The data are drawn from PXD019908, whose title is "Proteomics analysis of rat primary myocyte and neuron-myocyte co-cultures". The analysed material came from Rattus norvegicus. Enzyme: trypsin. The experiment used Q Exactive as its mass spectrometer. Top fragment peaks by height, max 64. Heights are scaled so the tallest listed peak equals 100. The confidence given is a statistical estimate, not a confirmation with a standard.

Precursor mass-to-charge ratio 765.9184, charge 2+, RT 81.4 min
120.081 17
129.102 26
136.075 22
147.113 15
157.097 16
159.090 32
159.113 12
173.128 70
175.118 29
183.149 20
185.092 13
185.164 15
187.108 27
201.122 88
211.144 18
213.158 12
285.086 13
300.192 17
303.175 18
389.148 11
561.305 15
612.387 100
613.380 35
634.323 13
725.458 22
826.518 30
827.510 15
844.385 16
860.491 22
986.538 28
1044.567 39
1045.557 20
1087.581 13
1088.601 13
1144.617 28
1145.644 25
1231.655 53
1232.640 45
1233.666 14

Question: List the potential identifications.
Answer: SLVSGTC[Carbamidomethyl]TLPLVQR (99%)

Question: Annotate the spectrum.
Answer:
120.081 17 ?
129.102 26 ?
136.075 22 ?
147.113 15 ?
157.097 16 ?
159.090 32 ?
159.113 12 VS-28 internal
173.128 70 a2
175.118 29 y1
183.149 20 LP-28 internal
185.092 13 ?
185.164 15 LV-28 internal
187.108 27 VS internal
201.122 88 b2
211.144 18 LP internal
213.158 12 LV internal
285.086 13 ?
300.192 17 b3
303.175 18 y2
389.148 11 ?
561.305 15 ?
612.387 100 y5
613.380 35 ?
634.323 13 ?
725.458 22 y6
826.518 30 y7
827.510 15 ?
844.385 16 ?
860.491 22 ?
986.538 28 y8
1044.567 39 ?
1045.557 20 ?
1087.581 13 y9
1088.601 13 ?
1144.617 28 y10
1145.644 25 ?
1231.655 53 y11
1232.640 45 ?
1233.666 14 ?